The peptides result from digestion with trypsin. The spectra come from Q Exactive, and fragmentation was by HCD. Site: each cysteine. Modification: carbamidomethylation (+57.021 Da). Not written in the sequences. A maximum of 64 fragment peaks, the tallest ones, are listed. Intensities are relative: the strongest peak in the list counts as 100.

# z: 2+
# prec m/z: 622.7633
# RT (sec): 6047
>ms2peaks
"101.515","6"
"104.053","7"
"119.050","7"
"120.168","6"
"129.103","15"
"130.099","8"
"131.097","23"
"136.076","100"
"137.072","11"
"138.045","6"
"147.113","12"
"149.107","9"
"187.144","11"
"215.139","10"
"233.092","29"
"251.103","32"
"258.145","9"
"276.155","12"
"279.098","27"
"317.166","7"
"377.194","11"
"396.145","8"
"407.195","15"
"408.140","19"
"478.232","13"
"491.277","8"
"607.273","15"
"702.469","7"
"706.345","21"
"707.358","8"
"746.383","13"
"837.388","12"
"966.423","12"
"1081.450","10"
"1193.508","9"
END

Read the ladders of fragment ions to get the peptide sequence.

Precursor record: m/z 622.7633 | charge 2+ | neutral mass 1243.512 Da.

y ladder as read from the C-terminus, with water plus a proton (19.018) as the base:
y1 147.113: +128.095 = K
y2 276.155: +129.042 = E
y3 407.195: +131.040 = M
y4 478.232: +71.037 = A
y5 607.273: +129.041 = E
y6 706.345: +99.072 = V
y7 837.388: +131.043 = M
y8 966.423: +129.035 = E
y9 1081.450: +115.027 = D
The whole peptide (MH+) lies 163.07 above the last y ion, matching Y

We read the b series from the N-terminus, starting from a proton (1.007):
b2 279.098: +278.091 = a gap that could be D + Y, or F + M, or M + M(+15.99)
b3 408.140: +129.042 = E

The peptide assignment is YDEMVEAMEK, for which the calculated mass is 1243.510 Da.

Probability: 99%
Annotated peaks: {"136.076": "imm(Y)", "251.103": "a2", "279.098": "b2", "706.345": "y6", "408.140": "b3", "607.273": "y5", "129.103": "y1-H2O", "407.195": "y3", "478.232": "y4", "966.423": "y8", "147.113": "y1", "837.388": "y7", "276.155": "y2", "1081.450": "y9", "258.145": "y2-H2O", "104.053": "imm(M)"}